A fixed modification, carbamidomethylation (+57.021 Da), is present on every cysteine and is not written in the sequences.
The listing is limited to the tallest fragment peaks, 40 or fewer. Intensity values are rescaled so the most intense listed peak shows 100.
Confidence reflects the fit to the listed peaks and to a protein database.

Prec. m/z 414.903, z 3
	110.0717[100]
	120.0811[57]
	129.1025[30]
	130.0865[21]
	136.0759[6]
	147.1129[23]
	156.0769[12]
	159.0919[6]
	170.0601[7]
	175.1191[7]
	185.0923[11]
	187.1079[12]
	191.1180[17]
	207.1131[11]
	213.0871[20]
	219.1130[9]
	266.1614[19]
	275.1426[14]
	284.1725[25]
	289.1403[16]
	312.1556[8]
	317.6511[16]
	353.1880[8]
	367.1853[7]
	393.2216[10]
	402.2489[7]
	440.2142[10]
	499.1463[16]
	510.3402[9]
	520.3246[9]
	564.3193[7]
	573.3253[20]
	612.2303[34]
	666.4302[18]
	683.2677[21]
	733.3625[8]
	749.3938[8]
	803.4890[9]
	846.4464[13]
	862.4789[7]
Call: PDVQHGVLIHK
Reliability: confident
Next best: none in contention
PTMs: none | Chemical formula: C56H91N17O15 | Monoisotopic mass: 1241.6881 Da | Explained intensity: 59% | Bonds covered: 10 of 10 | Taxon: Homo sapiens | Neutral mass: 1241.687 Da | Order not fixed by the main ion series: none
Annotated peaks: 147.1129 y1, 284.1725 y2, 510.3402 y4, 666.4302 y6, 803.4890 y7, 402.2489 y7²⁺, 573.3253 y10²⁺, 213.0871 b2, 312.1556 b3, 440.2142 b4, 289.1403 b5²⁺, 317.6511 b6²⁺, 733.3625 b7, 367.1853 b7²⁺, 846.4464 b8, 129.1025 y1-H2O, 130.0865 y1-NH3, 266.1614 y2-H2O, 564.3193 y10-H2O²⁺, 185.0923 a2, 110.0717 immonium H

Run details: In terms of species, the sample is from Homo sapiens. Experimental condition: material: kidney tissue; method: LC-MS/MS, Q Exactive HF. For these spectra the fragmentation method was HCD.